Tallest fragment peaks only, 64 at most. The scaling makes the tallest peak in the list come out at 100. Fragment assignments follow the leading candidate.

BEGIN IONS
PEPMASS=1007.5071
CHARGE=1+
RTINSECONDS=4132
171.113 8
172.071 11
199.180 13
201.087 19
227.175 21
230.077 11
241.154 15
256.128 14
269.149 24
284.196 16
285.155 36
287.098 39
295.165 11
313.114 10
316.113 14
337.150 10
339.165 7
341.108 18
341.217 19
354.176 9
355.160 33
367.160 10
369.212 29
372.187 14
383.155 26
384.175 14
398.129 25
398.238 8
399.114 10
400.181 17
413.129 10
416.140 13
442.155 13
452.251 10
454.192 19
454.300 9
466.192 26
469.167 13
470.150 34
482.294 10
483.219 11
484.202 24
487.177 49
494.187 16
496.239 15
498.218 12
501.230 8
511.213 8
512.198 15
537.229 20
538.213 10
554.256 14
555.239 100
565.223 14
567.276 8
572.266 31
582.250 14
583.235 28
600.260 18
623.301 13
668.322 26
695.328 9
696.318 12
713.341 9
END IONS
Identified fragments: 295.17 y2 +LY, 201.09 b2 +AE, 316.11 b3 +D, 487.18 b5 +NG, 600.26 b6 +I, 713.34 b7 +L, 413.13 b4-NH3, 469.17 b5-H2O, 470.15 b5-NH3, 582.25 b6-H2O, 583.24 b6-NH3, 695.33 b7-H2O, 696.32 b7-NH3, 572.27 a6, 284.20 internal GIL, 285.16 internal NGI, 287.10 internal DNG, 398.24 internal NGIL, 400.18 internal DNGI, 416.14 internal EDNG
Shortlist:
#1 AEDNGILLY (very strong)
PTMs: none; Chemical formula: C45H70N10O16; Monoisotopic mass: 1006.4971 Da; Precursor error: +2.7 ppm; Intensity explained: 35%; Bonds covered: 5 of 8; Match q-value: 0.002; Protein: Slit homolog 1 protein (SLIT1, O75093); Position in protein: 1197-1205; Protein's organism: Homo sapiens

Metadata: The sample derives from Homo sapiens. Recorded for this sample: strain: C8166; material: T cell line cells; treatment: HIV-1 IIIB infection; extract: HLA class I-bound peptides (W6/32 immunoprecipitation). There was no protease digestion in this experiment. MS used: Orbitrap Fusion Lumos.